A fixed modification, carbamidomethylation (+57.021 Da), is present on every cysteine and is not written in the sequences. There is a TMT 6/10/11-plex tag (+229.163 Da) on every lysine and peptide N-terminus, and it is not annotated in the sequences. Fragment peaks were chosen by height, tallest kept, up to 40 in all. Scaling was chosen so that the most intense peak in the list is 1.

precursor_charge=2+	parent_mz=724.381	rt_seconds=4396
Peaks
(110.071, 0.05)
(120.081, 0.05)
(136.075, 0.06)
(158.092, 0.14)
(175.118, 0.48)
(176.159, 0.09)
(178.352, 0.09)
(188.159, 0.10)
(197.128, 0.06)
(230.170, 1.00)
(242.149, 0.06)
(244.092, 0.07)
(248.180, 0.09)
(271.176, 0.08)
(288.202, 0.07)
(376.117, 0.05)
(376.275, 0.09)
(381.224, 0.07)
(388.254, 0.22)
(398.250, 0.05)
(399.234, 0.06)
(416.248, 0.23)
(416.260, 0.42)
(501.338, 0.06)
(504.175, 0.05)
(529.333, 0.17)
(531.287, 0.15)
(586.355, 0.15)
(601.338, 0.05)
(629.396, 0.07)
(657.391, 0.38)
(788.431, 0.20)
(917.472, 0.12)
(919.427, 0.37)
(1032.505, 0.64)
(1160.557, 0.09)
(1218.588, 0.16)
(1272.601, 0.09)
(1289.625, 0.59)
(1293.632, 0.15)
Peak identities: 158.092 (y1-NH3); 175.118 (y1); 230.170 (whole tag); 242.149 (int(QL)); 244.092 (int(DQ)); 271.176 (y2-NH3); 288.202 (y2); 376.117 (int(MED)); 388.254 (a1); 398.250 (y3-H2O); 399.234 (y3-NH3); 416.248 (b1); 416.260 (y3); 501.338 (a2); 504.175 (int(MEDQ)); 529.333 (b2); 531.287 (y4); 586.355 (b3); 629.396 (a4); 657.391 (b4); 788.431 (b5); 917.472 (b6); 919.427 (y8); 1032.505 (b7); 1160.557 (b8)
Putative peptide: WIGAMEDQLR (0.99)
Molecular formula: C61[13C]4H103N16[15N]O18S | Share of listed intensity explained: 75% | Bonds covered: 9 of 9 | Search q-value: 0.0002 | Source protein: Spectrin beta chain, erythrocytic (Sptb, P15508) | Residues: 1386-1395 | Protein's organism: Mus musculus | Precursor neutral mass: 1446.747 Da | Residues the ladder does not order: none

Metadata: Species in the dataset: Homo sapiens and Mus musculus. Conditions of this sample: material: patient-derived xenograft tumor; clinical group: ER-positive breast cancer; fraction: 04. Proteolytic enzyme: trypsin. Data were collected with HCD fragmentation on LTQ Orbitrap.